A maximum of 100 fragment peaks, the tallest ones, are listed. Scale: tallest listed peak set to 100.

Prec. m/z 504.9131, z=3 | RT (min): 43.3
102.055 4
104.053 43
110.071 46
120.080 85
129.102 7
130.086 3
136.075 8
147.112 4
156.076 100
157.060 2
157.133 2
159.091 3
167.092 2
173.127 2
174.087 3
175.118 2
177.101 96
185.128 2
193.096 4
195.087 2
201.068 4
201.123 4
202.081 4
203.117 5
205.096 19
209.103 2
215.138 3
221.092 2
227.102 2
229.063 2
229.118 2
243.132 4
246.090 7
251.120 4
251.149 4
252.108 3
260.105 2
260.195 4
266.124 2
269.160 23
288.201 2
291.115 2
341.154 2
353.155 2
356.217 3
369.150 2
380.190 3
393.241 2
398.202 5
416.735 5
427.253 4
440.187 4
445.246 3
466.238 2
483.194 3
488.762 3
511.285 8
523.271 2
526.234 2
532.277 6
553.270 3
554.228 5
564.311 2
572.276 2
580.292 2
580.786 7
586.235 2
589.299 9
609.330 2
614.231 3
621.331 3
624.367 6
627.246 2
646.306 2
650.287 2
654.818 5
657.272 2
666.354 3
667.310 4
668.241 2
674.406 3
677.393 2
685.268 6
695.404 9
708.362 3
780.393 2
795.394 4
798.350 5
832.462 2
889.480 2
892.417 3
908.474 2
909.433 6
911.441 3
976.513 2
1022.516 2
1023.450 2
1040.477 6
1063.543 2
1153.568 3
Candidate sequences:
1. GFMNSSGHAILEIH (almost certain)
Theoretical neutral mass: 1511.7191 Da | Precursor error: -1.1 ppm | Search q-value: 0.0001
Marked peaks: 156.076 y(1), 177.101 a(2), 120.080 F immonium, 110.071 H immonium, 104.053 M immonium, 269.160 y(2), 205.096 b(2), 695.404 y(6), 589.299 y(11) 2+, 511.285 y(4), 246.090 internal MN, 580.786 y(11)-NH3 2+, 624.367 y(5), 532.277 y(10) 2+, 416.735 y(7) 2+, 654.818 y(12) 2+, 398.202 y(3), 251.149 y(2)-H2O, 427.253 internal AILE, 102.055 E immonium, 243.132 internal LE, 202.081 internal NS, 488.762 y(9) 2+, 380.190 y(3)-H2O, 356.217 internal ILE, 174.087 internal NS-CO, 445.246 y(8) 2+, 215.138 internal LE-CO, 185.128 internal AI, 209.103 internal HA, 976.513 y(9), 889.480 y(8), 832.462 y(7), 523.271 y(10)-H2O 2+, 266.124 internal GHA, 353.155 internal SGHA, 157.133 internal AI-CO, 369.150 internal SSGH, 580.292 y(11)-H2O 2+, 167.092 internal GH-CO, 1063.543 y(10), 677.393 y(6)-H2O, 646.306 y(12)-NH3 2+, 195.087 internal GH

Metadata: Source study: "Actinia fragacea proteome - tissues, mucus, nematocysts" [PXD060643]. Organism: Actinia fragacea. Conditions of this sample: extract: SDT buffer protein extract, trypsin digest. The proteins were cleaved with trypsin. Instrument and fragmentation method: Q Exactive HF, HCD.